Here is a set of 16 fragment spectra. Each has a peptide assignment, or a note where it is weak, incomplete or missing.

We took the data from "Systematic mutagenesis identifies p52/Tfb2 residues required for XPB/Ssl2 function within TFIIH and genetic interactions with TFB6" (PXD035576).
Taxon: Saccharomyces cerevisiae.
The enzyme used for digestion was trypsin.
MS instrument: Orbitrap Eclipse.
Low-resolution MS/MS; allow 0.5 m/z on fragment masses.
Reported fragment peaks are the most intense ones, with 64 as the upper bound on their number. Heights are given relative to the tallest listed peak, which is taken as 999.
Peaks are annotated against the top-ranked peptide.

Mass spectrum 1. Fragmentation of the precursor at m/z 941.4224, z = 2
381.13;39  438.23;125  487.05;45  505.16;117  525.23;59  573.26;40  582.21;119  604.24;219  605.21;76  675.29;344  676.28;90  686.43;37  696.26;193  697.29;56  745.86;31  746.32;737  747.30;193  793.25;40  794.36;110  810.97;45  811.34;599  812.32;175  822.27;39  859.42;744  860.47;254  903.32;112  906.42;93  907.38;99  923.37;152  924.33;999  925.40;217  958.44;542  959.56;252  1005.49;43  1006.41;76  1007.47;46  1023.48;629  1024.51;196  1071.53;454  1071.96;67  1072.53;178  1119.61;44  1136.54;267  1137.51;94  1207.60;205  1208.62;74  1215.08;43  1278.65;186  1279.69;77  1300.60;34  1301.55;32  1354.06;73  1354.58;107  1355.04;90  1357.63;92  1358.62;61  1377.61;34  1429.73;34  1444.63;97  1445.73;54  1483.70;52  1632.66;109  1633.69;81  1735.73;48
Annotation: 381.13 is y3 | 438.23 is y4 | 525.23 is y5 | 582.21 is y6 | 696.26 is y7 | 811.34 is y8 | 924.33 is y9 | 1023.48 is y10 | 1136.54 is y11 | 1207.60 is y12 | 1278.65 is y13 | 1377.61 is y14 | 505.16 is b4 | 604.24 is b5 | 675.29 is b6 | 746.32 is b7 | 859.42 is b8 | 958.44 is b9 | 1071.53 is b10 | 1300.60 is b12 | 1357.63 is b13 | 1444.63 is b14 | 1632.66 is b16 | 1735.73 is b17 | 793.25 is y8-H2O | 794.36 is y8-NH3 | 906.42 is y9-H2O | 907.38 is y9-NH3 | 1005.49 is y10-H2O | 1006.41 is y10-NH3 | 1119.61 is y11-NH3 | 487.05 is b4-H2O | 1483.70 is b15-H2O | 605.21 is b5 iso1 | 676.28 is b6 iso1 | 697.29 is y7 iso1 | 747.30 is b7 iso1 | 812.32 is y8 iso1 | 860.47 is b8 iso1 | 925.40 is y9 iso1 | 959.56 is b9 iso1 | 1007.47 is y10-NH3 iso1 | 1024.51 is y10 iso1 | 1137.51 is y11 iso1 | 1208.62 is y12 iso1 | 1279.69 is y13 iso1 | 1301.55 is b12 iso1 | 1358.62 is b13 iso1 | 1445.73 is b14 iso1 | 1633.69 is b16 iso1
Assignment: [+42.0106]-MDSEVAALVIDNGSGMCK (strong, 90%)

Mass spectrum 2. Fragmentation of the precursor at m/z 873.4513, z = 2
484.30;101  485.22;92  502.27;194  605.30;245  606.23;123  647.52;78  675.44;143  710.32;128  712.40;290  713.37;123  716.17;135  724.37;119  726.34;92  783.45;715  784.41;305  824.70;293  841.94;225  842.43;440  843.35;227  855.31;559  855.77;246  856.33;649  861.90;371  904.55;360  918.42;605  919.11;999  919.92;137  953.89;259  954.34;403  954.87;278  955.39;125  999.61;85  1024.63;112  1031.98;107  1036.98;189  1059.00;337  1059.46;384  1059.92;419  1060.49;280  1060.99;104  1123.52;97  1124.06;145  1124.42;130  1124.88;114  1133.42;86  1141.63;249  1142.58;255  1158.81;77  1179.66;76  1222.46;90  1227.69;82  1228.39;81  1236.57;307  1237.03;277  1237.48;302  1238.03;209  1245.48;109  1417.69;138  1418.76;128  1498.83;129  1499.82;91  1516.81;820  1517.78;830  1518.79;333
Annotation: 605.30 is y5 | 904.55 is y8 | 842.43 is b9 | 1141.63 is b12 | 1417.69 is b14 | 1516.81 is b15 | 1024.63 is b11-H2O | 1123.52 is b12-H2O | 1498.83 is b15-H2O | 606.23 is y5 iso1 | 843.35 is b9 iso1 | 1418.76 is b14 iso1 | 1499.82 is b15-H2O iso1 | 1517.78 is b15 iso1
Assignment: VITAGDEGVSLVFEVPN (strong, 90%)
Molecular formula: C78H124N18O27 | Precursor mass error: -0.2 ppm | Backbone bonds with an ion: 4 of 16

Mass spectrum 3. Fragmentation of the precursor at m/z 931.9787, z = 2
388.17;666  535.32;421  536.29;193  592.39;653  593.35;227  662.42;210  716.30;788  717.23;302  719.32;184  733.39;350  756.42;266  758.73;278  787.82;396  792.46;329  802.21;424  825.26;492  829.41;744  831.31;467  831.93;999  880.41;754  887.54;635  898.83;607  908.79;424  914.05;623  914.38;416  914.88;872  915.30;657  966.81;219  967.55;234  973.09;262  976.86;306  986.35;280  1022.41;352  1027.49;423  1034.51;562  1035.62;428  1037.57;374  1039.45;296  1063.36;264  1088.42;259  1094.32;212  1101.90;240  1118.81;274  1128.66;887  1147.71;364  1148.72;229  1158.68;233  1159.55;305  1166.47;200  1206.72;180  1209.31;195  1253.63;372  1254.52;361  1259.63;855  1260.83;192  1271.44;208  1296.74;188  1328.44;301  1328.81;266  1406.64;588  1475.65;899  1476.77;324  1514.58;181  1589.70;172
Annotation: 388.17 is y3 | 535.32 is y4 | 592.39 is y5 | 792.46 is y7 | 1034.51 is y9 | 1147.71 is y10 | 716.30 is b6 | 829.41 is b7 | 1475.65 is b13 | 1253.63 is b11-H2O | 536.29 is y4 iso1 | 593.35 is y5 iso1 | 717.23 is b6 iso1 | 1035.62 is y9 iso1 | 1148.72 is y10 iso1 | 1254.52 is b11-H2O iso1 | 1476.77 is b13 iso1
Assignment: [Acetyl]-SNTEELIQNSIGFLQK (weak, 50%); [Acetyl]-SNTEELIQNSLGFLQK (weak, 50%)

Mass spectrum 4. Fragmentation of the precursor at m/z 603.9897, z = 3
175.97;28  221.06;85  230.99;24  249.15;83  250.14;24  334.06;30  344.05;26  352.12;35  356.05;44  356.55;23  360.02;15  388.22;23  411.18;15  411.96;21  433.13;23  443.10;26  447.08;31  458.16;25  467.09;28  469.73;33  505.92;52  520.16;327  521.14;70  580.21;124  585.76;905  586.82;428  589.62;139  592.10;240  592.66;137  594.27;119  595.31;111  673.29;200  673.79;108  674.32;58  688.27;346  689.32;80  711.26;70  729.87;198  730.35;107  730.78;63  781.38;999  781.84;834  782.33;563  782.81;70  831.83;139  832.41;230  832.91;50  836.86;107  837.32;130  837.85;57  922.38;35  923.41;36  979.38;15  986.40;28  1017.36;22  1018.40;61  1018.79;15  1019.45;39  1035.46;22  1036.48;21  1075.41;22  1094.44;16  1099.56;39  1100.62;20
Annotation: 388.22 is y6^2 | 673.29 is y12^2 | 729.87 is y13^2 | 781.38 is y14^2 | 832.41 is y15^2 | 249.15 is b2 | 352.12 is b3 | 580.21 is b5 | 922.38 is b9 | 1035.46 is b10 | 433.13 is y3-H2O | 334.06 is b3-H2O | 221.06 is a2
Assignment: FTCLDASIAIKPVFER (strong, 90%)

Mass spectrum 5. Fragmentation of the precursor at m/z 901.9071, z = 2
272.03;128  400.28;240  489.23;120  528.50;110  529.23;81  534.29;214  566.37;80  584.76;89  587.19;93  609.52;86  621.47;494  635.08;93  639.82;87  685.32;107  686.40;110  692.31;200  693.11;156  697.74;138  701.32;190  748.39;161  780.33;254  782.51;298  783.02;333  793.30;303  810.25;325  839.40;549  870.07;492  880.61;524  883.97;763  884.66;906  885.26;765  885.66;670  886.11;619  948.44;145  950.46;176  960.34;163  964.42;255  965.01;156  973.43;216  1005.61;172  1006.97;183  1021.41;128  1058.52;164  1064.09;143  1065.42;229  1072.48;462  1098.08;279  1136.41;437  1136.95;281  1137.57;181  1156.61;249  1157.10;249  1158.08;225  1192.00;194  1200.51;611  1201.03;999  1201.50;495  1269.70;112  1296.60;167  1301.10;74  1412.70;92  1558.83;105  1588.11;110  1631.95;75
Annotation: 534.29 is y5 | 692.31 is y7 | 839.40 is y8 | 1296.60 is y12 | 1558.83 is y14 | 964.42 is b8 | 1269.70 is b11 | 489.23 is b4-H2O | 621.47 is y6 or b5
Assignment: LMFDNDDLFASCINGK (strong, 90%)

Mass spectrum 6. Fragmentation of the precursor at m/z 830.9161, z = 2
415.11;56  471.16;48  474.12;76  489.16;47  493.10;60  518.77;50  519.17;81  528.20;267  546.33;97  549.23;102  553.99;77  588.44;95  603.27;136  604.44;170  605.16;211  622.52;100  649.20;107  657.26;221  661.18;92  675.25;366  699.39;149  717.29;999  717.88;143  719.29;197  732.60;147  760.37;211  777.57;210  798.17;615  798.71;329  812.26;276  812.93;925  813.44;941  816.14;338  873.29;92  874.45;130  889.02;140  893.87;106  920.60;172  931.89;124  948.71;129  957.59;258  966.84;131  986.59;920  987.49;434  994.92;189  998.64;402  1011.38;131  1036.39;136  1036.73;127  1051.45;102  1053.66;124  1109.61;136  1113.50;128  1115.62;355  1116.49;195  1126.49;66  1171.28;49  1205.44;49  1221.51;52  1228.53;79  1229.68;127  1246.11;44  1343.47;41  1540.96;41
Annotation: 549.23 is y4 | 986.59 is y8 | 1115.62 is y9 | 1228.53 is y10 | 546.33 is b5 | 675.25 is b6 | 998.64 is b9 | 415.11 is b4-H2O | 528.20 is b5-H2O | 657.26 is b6-H2O | 987.49 is y8 iso1 | 1116.49 is y9 iso1
Assignment: DESTLEPLLNWCLK (strong, 90%)

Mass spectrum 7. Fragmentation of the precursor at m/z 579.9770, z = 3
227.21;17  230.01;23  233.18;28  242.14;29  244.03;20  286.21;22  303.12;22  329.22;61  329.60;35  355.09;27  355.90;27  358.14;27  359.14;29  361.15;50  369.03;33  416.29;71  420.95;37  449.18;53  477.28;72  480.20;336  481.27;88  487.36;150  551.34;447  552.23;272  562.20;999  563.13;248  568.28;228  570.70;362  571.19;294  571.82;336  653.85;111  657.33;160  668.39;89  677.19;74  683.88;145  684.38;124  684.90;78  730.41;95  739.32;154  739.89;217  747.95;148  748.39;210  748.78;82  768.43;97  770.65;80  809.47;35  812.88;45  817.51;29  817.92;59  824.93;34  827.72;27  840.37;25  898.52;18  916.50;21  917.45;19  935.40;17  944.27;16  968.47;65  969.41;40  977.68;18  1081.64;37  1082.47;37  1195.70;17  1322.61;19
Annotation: 303.12 is y2 | 416.29 is y3 | 657.33 is y5 | 329.22 is y5^2 | 770.65 is y6 | 898.52 is y7 | 739.32 is y12^2 | 840.37 is b7 | 420.95 is b7^2 | 968.47 is b8 | 1081.64 is b9 | 1322.61 is b11 | 286.21 is y2-NH3 | 730.41 is y12-H2O^2 | 233.18 is a2 | 969.41 is b8 iso1
Assignment: FISYVDDQLLQIQR (strong, 90%)
Molecular formula: C79H124N20O24 | Precursor mass error: -0.3 ppm | Backbone bonds with an ion: 6 of 13

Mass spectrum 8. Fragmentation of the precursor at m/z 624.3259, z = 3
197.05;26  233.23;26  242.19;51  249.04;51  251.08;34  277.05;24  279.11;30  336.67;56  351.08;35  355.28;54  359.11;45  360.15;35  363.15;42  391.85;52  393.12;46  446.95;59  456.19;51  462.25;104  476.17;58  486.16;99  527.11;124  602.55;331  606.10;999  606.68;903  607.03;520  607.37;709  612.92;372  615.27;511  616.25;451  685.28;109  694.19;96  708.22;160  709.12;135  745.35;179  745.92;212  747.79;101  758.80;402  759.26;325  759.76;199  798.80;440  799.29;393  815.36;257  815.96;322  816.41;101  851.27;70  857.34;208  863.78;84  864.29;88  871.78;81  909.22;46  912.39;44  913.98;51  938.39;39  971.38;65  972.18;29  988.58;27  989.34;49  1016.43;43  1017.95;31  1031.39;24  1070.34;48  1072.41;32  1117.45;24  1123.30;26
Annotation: 745.35 is y6 | 615.27 is y10^2 | 708.22 is y12^2 | 758.80 is y13^2 | 815.36 is y14^2 | 871.78 is y15^2 | 242.19 is b3 | 355.28 is b4 | 456.19 is b5 | 694.19 is b13^2 | 685.28 is b13-H2O^2
Assignment: GAILTEGEQNLNFISHK (strong, 90%)
Molecular formula: C82H131N23O27 | Precursor mass error: -1.4 ppm | Backbone bonds with an ion: 7 of 16

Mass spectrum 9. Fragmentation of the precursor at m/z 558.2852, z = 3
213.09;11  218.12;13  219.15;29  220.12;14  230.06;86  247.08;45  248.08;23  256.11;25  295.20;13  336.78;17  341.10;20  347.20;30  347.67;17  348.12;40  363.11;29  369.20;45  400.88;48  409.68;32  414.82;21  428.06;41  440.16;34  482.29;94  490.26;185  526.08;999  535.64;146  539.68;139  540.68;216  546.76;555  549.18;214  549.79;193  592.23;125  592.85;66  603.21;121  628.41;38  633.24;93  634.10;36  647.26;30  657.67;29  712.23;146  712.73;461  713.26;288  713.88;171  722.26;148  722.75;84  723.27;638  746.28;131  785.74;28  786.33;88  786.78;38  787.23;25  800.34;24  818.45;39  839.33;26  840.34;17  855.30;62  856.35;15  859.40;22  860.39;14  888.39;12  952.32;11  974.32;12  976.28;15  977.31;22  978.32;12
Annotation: 490.26 is y5 | 603.21 is y6 | 818.45 is y8 | 409.68 is y8^2 | 722.26 is y14^2 | 482.29 is y14^3 | 230.06 is b2 | 855.30 is b8 | 428.06 is b8^2 | 535.64 is b10^2 | 592.23 is b11^2 | 800.34 is y8-H2O | 440.16 is b4-NH3 | 856.35 is b8 iso1
Assignment: NDARPGLMNTLGQASK (strong, 90%)
Molecular formula: C68H117N23O24S | Precursor mass error: -1.5 ppm | Backbone bonds with an ion: 4 of 15

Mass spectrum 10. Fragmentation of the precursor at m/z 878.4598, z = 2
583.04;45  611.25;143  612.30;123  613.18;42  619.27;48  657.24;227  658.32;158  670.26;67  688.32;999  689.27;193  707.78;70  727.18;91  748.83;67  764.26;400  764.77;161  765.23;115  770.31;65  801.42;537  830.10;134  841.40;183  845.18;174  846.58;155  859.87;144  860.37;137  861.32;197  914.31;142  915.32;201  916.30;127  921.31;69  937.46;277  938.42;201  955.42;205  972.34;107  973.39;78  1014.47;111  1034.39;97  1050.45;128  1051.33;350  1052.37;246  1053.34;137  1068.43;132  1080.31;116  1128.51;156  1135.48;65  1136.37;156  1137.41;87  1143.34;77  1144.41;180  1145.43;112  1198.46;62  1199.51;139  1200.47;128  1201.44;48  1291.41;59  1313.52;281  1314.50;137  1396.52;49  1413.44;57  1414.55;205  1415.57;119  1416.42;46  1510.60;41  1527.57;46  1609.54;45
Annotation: 688.32 is y6 | 801.42 is y7 | 1014.47 is y9 | 1128.51 is y10 | 1199.51 is y11 | 1313.52 is y12 | 657.24 is y12^2 | 955.42 is b9 | 1068.43 is b10 | 670.26 is y6-H2O | 611.25 is b6-NH3 | 937.46 is b9-H2O | 1050.45 is b10-H2O | 689.27 is y6 iso1 | 1200.47 is y11 iso1 | 1314.50 is y12 iso1
Assignment: EISLNANNVLPDELSK (strong, 90%)
Molecular formula: C75H126N20O28 | Precursor mass error: +0.0 ppm | Backbone bonds with an ion: 6 of 15

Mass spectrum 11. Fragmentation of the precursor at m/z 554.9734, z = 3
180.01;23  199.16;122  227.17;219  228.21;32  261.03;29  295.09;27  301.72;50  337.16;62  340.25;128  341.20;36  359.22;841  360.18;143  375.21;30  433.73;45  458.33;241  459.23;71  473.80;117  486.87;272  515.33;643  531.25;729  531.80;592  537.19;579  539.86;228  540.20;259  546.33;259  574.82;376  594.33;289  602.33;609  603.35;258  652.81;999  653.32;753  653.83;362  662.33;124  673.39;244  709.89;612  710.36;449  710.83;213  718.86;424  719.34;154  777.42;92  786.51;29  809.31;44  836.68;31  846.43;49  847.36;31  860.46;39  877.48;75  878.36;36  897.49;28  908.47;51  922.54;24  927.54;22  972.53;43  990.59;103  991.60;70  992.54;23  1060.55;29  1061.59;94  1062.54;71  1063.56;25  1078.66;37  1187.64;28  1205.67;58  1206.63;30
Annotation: 359.22 is y3 | 673.39 is y5 | 337.16 is y5^2 | 1187.64 is y10 | 594.33 is y10^2 | 990.59 is b9 | 652.81 is b11^2 | 458.33 is b4-H2O | 972.53 is b9-H2O | 486.87 is b9-H2O^2 | 360.18 is y3 iso1 | 991.60 is b9 iso1
Assignment: [Gln->pyro-Glu]-QHVKTKADVWKPSR (strong, 90%)
Molecular formula: C75H119N23O20 | Precursor mass error: -1.1 ppm | Backbone bonds with an ion: 3 of 13

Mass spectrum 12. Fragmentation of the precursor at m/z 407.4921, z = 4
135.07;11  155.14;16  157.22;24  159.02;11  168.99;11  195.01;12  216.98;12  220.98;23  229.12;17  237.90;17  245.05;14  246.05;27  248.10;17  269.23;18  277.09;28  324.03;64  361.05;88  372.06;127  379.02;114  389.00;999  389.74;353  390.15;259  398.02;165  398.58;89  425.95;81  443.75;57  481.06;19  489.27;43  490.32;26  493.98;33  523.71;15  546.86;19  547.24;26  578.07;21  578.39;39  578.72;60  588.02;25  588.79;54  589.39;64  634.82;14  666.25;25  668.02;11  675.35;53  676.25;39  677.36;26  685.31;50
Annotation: 361.05 is b4 | 379.02 is b8^2 | 578.39 is b12^2 | 398.58 is b9-H2O^2 or y7-H2O^2
Assignment: SVSSLPVSGFPPLIVK (strong, 90%)
Molecular formula: C77H127N17O21 | Precursor mass error: +0.0 ppm | Backbone bonds with an ion: 3 of 15

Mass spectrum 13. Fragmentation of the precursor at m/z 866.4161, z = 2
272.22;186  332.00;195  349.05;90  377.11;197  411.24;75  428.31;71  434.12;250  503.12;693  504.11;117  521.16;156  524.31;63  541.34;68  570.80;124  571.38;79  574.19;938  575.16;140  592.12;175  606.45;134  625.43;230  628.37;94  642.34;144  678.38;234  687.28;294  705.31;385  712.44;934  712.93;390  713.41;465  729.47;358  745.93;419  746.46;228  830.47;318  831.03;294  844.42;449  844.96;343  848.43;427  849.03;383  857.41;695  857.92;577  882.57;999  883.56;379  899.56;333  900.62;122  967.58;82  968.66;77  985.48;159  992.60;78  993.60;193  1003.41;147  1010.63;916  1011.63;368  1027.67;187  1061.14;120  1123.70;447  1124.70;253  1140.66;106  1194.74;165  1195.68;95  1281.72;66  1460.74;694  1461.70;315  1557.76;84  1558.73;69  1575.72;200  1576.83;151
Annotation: 574.19 is y5 | 1460.74 is y13 | 1575.72 is y14 | 272.22 is b2 | 428.31 is y4-NH3 | 1557.76 is y14-H2O or a14 | 857.41 is precursor-H2O^2 | 575.16 is y5 iso1 | 1461.70 is y13 iso1 | 1576.83 is y14 iso1
Assignment: RDENEDVSGREAQVK (strong, 90%)
Molecular formula: C68H114N24O29 | Precursor mass error: -0.4 ppm | Backbone bonds with an ion: 3 of 14

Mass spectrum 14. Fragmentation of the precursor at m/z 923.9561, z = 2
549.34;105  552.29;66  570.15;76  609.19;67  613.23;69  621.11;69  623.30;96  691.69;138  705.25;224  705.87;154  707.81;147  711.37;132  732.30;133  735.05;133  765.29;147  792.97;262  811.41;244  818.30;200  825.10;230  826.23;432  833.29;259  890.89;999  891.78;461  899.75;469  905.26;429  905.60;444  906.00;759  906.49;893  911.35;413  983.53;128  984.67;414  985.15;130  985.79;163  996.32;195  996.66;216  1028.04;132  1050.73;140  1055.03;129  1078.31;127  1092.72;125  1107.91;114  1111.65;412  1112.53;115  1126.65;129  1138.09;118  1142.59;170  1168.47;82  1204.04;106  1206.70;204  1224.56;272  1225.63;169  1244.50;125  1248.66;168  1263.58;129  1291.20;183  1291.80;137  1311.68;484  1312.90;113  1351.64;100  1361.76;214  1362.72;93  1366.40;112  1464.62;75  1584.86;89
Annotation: 549.34 is y5 | 811.41 is y7 | 996.66 is y9 | 1111.65 is y10 | 1224.56 is y11 | 613.23 is y11^2 | 1311.68 is y12 | 1584.86 is y14 | 792.97 is y14^2 | 623.30 is b5 | 1206.70 is y11-H2O | 833.29 is b7-H2O | 1351.64 is b12-H2O | 1464.62 is b13-H2O | 1112.53 is y10 iso1 | 1225.63 is y11 iso1
Assignment: YVSWSLDGQYVALMSK (strong, 90%)
Molecular formula: C85H127N19O25S | Precursor mass error: +0.3 ppm | Backbone bonds with an ion: 7 of 15

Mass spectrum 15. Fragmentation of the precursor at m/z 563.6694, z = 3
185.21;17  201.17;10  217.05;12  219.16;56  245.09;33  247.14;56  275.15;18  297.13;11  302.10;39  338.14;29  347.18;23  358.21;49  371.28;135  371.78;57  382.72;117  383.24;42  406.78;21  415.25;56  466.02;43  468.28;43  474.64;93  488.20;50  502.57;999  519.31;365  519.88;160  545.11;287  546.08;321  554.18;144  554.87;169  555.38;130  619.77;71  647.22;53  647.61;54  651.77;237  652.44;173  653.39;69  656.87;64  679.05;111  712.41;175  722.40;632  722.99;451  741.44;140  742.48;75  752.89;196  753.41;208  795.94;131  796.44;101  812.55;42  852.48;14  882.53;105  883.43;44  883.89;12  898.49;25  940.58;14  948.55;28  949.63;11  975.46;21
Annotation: 741.44 is y7 | 371.28 is y7^2 | 812.55 is y8 | 406.78 is y8^2 | 940.58 is y9 | 519.31 is y10^2 | 753.41 is y15^2 | 185.21 is b2 | 652.44 is b7 | 948.55 is b10 | 474.64 is b10^2 | 653.39 is b7 iso1 | 742.48 is y7 iso1 | 949.63 is b10 iso1
Assignment: ALPASLVPQAPPVLTSK (strong, 90%)
Molecular formula: C78H133N19O22 | Precursor mass error: -0.5 ppm | Backbone bonds with an ion: 5 of 16

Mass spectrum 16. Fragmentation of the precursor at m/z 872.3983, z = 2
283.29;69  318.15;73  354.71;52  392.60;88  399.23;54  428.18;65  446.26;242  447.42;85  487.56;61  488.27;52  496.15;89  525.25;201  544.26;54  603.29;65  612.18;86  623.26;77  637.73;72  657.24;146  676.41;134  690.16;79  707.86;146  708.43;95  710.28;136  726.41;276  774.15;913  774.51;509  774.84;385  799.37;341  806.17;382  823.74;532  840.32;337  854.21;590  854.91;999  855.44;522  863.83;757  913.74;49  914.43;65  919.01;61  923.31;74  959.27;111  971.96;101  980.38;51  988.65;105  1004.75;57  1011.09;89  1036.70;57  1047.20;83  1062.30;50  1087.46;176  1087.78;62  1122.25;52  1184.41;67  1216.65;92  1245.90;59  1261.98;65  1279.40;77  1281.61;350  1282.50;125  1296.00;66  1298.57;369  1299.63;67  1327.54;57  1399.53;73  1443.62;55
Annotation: 318.15 is y3 | 446.26 is y5 | 690.16 is y7 | 496.15 is y10^2 | 1087.46 is y11 | 1216.65 is y12 | 399.23 is b3 | 657.24 is b5 | 1298.57 is b11 | 428.18 is y5-H2O | 923.31 is b8-NH3 | 1281.61 is b11-NH3 | 726.41 is a6 | 799.37 is b15^2 or y15-H2O^2 | 447.42 is y5 iso1 | 1282.50 is b11-NH3 iso1 | 1299.63 is b11 iso1
Assignment: QNREEPSVNEDGANGK (very strong, 99%)
Molecular formula: C68H110N24O30 | Precursor mass error: +0.0 ppm | Backbone bonds with an ion: 7 of 15